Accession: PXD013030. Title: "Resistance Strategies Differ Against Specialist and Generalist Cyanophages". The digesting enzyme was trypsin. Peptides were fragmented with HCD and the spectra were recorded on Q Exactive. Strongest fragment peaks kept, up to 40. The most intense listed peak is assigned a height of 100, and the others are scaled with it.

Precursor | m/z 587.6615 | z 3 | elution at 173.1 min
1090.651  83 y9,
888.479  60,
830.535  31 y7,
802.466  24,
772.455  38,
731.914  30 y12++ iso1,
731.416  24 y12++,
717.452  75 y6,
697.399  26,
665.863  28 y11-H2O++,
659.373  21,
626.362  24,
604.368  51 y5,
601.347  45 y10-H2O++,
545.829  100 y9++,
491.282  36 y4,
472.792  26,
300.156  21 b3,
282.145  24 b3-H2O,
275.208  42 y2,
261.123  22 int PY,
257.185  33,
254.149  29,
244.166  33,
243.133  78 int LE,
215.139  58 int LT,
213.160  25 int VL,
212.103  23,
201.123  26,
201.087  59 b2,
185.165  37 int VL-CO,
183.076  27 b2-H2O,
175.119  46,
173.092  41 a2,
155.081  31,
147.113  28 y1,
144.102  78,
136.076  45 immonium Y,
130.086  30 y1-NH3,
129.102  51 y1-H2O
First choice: EAVLEEPYILLTDKK (prob. 99%)
Chemical formula: C81H133N17O26
Theoretical neutral mass: 1759.9608 Da
Matched intensity: 68%
Bond coverage: 9 of 14
Termini: one end was not made by the enzyme